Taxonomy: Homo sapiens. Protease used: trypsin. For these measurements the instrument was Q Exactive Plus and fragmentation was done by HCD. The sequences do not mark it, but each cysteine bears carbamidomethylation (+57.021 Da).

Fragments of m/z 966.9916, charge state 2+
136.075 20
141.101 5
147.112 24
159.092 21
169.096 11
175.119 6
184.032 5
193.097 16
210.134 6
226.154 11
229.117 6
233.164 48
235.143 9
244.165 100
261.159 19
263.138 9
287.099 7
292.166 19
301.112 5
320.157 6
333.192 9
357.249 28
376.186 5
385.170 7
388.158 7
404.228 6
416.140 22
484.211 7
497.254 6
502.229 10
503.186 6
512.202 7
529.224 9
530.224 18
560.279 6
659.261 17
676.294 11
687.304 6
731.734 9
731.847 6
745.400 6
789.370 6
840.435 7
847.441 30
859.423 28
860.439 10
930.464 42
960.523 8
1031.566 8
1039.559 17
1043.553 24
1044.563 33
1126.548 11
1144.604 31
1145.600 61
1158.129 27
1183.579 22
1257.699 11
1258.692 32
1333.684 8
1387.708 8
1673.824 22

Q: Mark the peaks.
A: y1 (147.112) | y2 (244.165) | y3 (357.249) | y7 (859.423) | y8 (930.464) | y9 (1043.553) | y10 (1144.604) | y11 (1257.699) | b2 (261.159) | b3 (376.186) | b6 (676.294) | b7 (789.370) | y2-H2O (226.154) | b5-NH3 (530.224) | b6-NH3 (659.261) | a2 (233.164) | int(LD) (229.117) | int(DGN) (287.099) | int(GNE) (301.112) | int(DGNE) (416.140) | int(DCNL) (503.186)

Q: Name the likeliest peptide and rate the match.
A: FLDGNELTLADCNLLPK
P(correct): 99%

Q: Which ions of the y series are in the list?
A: y1, y2, y3, y7, y8, y9, y10 and y11.

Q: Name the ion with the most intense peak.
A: The m/z 244.165 peak is y2, meaning the last 2 residues (PK), charge 1+.

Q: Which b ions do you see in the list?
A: b2, b3, b6 and b7.

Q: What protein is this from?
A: Chloride intracellular channel protein 1 (CLIC1, O00299), residues 167 to 183.